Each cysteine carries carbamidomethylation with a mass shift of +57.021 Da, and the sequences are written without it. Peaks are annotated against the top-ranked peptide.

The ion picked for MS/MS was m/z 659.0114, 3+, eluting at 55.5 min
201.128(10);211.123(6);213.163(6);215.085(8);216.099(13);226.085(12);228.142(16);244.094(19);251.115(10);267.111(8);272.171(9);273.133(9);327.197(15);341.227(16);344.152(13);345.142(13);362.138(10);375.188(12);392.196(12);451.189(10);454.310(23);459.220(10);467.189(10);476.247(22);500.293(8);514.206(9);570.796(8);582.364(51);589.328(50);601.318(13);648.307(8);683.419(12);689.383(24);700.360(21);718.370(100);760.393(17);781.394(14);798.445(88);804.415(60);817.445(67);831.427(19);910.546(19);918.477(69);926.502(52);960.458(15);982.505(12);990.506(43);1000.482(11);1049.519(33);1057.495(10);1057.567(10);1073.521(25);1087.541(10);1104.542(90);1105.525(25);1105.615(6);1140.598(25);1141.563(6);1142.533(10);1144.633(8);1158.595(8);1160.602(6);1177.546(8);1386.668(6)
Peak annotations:
* 211.12 = b2-NH3
* 216.10 = internal-DQ-CO
* 228.14 = b2
* 244.09 = internal-DQ
* 341.23 = b3
* 345.14 = internal-QTD
* 454.31 = b4
* 459.22 = y4-NH3
* 476.25 = y4
* 570.80 = b10-H2O^2+
* 582.36 = b5
* 589.33 = y5
* 683.42 = b6
* 700.36 = y6-H2O
* 718.37 = y6
* 798.45 = b7
* 817.45 = y7
* 918.48 = y8
* 926.50 = b8
* 1049.52 = y9
* 1057.57 = b9
* 1140.60 = b10-H2O
* 1141.56 = b10-NH3
* 1158.60 = b10
Call: RALLQTDQMTVELTAER, very high, 99%
PTMs: none
Calculated monoisotopic mass: 1974.0204 Da
Mass error: -4.1 ppm
Matched intensity: 54%
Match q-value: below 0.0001
Residues whose order the peaks leave open: R1-A2, T14-R17

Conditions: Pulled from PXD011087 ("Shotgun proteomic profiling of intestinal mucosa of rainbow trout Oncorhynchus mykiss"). Species: Oncorhynchus mykiss. Sample conditions: material: posterior intestinal mucosa; treatment: Yersinia ruckeri biotype 2 (A7959-11) bath exposure; time: 3 days post exposure; extract: FASP tryptic digest. Protease for the digest: trypsin. MS used: TripleTOF 5600.